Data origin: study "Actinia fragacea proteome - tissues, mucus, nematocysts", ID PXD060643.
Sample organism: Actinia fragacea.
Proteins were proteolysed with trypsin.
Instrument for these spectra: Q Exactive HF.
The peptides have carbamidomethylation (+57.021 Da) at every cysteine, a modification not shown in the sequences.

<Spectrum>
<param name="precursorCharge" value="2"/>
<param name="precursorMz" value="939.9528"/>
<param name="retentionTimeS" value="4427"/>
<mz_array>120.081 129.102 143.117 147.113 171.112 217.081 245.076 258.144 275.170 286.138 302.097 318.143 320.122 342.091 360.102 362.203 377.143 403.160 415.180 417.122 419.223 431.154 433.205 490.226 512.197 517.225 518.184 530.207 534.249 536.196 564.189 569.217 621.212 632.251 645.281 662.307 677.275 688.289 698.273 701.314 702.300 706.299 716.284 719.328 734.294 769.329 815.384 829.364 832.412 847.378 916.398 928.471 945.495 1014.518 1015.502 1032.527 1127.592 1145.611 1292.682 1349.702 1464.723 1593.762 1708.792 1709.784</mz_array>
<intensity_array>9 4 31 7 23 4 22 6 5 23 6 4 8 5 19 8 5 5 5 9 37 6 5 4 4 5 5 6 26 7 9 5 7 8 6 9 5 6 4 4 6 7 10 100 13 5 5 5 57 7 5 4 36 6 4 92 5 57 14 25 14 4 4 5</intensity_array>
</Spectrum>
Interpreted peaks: 147.113 is y1; 275.170 is y2; 362.203 is y3; 419.223 is y4; 534.249 is y5; 662.307 is y6; 719.328 is y7; 832.412 is y8; 945.495 is y9; 1032.527 is y10; 1145.611 is y11; 1292.682 is y12; 1349.702 is y13; 1464.723 is y14; 1593.762 is y15; 1708.792 is y16; 171.112 is b2; 286.138 is b3; 415.180 is b4; 530.207 is b5; 734.294 is b7; 847.378 is b8; 129.102 is y1-H2O; 517.225 is y5-NH3; 645.281 is y6-NH3; 701.314 is y7-H2O; 702.300 is y7-NH3; 815.384 is y8-NH3; 928.471 is y9-NH3; 1014.518 is y10-H2O; 1015.502 is y10-NH3; 1127.592 is y11-H2O; 512.197 is b5-H2O; 569.217 is b6-H2O; 716.284 is b7-H2O; 829.364 is b8-H2O; 916.398 is b9-H2O; 143.117 is a2; 258.144 is a3; 706.299 is a7; 217.081 is DE-CO internal; 245.076 is DE internal; 302.097 is EDG internal; 320.122 is DGF internal; 342.091 is DED-H2O internal; 360.102 is DED internal; 417.122 is DEDG internal; 433.205 is DGFL internal; 120.081 is Imm-F; 1709.784 is y16 isotope
Possible peptides:
  GIDEDGFLSLLGQDGSQK: confident
Mass error: -5.1 ppm | Explained intensity: 91% | Neutral mass: 1877.891 Da | Specificity: one end was not made by the enzyme | Order not shown by the fragments: G1-I2